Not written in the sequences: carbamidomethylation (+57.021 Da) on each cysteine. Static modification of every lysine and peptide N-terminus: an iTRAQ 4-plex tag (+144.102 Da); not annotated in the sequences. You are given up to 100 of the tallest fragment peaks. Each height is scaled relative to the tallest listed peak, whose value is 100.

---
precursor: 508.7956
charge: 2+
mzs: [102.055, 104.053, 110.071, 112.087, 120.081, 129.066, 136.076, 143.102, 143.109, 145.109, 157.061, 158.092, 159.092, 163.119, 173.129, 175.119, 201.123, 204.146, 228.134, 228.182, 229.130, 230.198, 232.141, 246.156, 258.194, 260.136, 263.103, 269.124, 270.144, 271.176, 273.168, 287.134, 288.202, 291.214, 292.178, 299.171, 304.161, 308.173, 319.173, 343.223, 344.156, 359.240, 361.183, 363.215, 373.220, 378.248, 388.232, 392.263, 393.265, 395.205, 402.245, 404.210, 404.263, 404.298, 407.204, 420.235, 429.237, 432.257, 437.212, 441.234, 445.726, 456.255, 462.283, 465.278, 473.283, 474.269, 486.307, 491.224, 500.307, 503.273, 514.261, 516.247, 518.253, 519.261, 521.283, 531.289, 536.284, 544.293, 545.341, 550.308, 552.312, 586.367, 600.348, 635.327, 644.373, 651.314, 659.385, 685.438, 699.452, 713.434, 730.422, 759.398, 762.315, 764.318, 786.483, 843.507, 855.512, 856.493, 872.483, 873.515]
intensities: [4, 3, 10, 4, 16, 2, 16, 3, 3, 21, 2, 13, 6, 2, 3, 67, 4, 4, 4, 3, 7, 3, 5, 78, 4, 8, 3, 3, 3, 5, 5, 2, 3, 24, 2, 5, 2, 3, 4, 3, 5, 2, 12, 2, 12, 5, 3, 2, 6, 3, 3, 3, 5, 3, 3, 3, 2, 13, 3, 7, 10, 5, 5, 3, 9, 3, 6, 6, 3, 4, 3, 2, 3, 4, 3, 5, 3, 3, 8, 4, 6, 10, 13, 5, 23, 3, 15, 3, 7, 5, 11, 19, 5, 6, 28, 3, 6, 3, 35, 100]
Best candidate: LDINLER (0.98)
Mods: only the fixed ones
Molecular formula: C41[13C]3H77N12[15N]O14
Calculated monoisotopic mass: 1015.5784 Da
Error: -1.7 ppm
Matched intensity: 25%
Bond coverage: 6 of 6
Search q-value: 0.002
Organism: Mus musculus
Neutral mass: 1015.577 Da
Fragment ions: immonium E (102.055), immonium R-NH3 (112.087), tag ion (145.109), y1-NH3 (158.092), y1 (175.119), a1 (230.198), b1 (258.194), y2-NH3 (287.134), y2 (304.161), b2 (373.220), b3 (486.307), y4-NH3 (514.261), y4 (531.289), b4 (600.348), y5 (644.373), a5 (685.438), b5 (713.434), y6 (759.398)

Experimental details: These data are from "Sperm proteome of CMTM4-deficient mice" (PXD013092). organism=Mus musculus. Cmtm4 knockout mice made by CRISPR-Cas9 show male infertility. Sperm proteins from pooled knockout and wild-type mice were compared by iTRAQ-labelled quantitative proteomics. The sample: material: sperm; itraq mix: Cmtm4 knockout and wild type. enzyme=trypsin. Instrument for these spectra: Q Exactive.